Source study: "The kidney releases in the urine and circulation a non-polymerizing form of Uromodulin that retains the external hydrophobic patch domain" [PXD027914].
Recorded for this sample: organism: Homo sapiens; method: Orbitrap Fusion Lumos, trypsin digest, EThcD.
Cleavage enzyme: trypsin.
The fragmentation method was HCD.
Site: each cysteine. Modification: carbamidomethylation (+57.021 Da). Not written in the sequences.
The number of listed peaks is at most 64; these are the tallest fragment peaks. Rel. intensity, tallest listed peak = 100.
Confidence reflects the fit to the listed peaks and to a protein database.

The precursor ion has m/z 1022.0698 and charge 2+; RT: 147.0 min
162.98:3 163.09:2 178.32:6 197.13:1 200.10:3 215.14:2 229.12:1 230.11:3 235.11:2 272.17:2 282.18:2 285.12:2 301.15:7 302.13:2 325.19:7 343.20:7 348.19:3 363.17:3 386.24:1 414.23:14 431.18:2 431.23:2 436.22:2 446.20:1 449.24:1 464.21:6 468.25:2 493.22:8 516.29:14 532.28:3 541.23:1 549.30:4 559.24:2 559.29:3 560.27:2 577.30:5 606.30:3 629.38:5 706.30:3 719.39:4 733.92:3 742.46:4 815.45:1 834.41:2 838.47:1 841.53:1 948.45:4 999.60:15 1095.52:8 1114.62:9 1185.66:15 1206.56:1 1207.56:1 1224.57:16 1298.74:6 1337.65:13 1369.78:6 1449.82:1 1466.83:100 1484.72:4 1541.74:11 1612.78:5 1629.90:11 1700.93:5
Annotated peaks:
b2-H2O 197.13
int QA 200.10
b2 215.14
int TQ 230.11
int AY 235.11
y2 272.17
int PAL 282.18
int TQA 301.15
b3-H2O 325.19
b3 343.20
int QAY 363.17
a4 386.24
b4 414.23
int TQAY 464.21
int PALAD 468.25
y4 516.29
y10-NH3++ 549.30
b5-H2O 559.29
b5-NH3 560.27
b5 577.30
y5 629.38
y14++ 733.92
y6 742.46
y15++ 815.45
y7 841.53
y9 999.60
y10 1114.62
y11 1185.66
y12 1298.74
y13 1369.78
y14 1466.83
y15 1629.90
y16 1700.93
Best match: ITQAYPALADGTVLLPFPR
How sure: 0.99
Modified residues: none
Formula: C96H151N23O26
Precursor error: +2.4 ppm
Matched intensity: 69%
Bonds covered: 14 of 18
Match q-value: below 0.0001
Residues the ladder does not order: I1-T2, G11-T12, P16-F17, P18-R19
Apparently also in the isolation window: SDVEAGFIEFNDLIGTCR (2+), giving b3 302.13, b4 431.18, y4 493.22, b6 559.24, y5 606.30, b7 706.30, y6 719.39, y7 834.41, y8 948.45, y9 1095.52, y10 1224.57, y11 1337.65, y12 1484.72, y13 1541.74, y14 1612.78